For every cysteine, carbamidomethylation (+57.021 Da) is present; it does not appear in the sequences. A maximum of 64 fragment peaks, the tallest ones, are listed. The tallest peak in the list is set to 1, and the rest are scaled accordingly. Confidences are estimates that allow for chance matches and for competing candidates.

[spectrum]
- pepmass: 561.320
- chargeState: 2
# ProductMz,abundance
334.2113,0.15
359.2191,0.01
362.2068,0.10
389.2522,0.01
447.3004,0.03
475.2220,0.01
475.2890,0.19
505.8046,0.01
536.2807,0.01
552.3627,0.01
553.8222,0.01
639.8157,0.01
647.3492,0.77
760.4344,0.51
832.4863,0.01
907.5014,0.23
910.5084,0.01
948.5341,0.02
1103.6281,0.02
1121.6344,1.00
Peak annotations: y5 647.35 | y6 +L 760.43 | y7 +F 907.50 | b2 +K[+86.0368]F 362.21 | b3 +L 475.29 | b6 +PLF 832.49 | a2 334.21 | a3 447.30 | parent 1121.63
What it could be:
  K[+86.0368]FLPLFDR, probability 0.90
Formula: C55H84N12O13 | Calculated mass: 1120.6281 Da | Intensity explained: 95% | Backbone bonds with an ion: 4 of 7 | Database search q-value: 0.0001 | From protein: 10 kDa heat shock protein, mitochondrial (Hspe1, Q64433) | Location: 8-15 | Species: Mus musculus | Observed mass: 1120.625 Da | Residues the ladder does not order: P4-F6, D7-R8

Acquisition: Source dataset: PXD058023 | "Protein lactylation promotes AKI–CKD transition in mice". Sample species: Mus musculus. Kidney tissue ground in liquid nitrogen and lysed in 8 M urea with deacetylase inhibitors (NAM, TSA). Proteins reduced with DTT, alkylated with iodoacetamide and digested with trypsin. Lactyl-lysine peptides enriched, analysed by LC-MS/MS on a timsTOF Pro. Proteolysis: trypsin. Analysis was carried out on timsTOF Pro. The software merged each recognised isotope cluster into one peak at charge 1.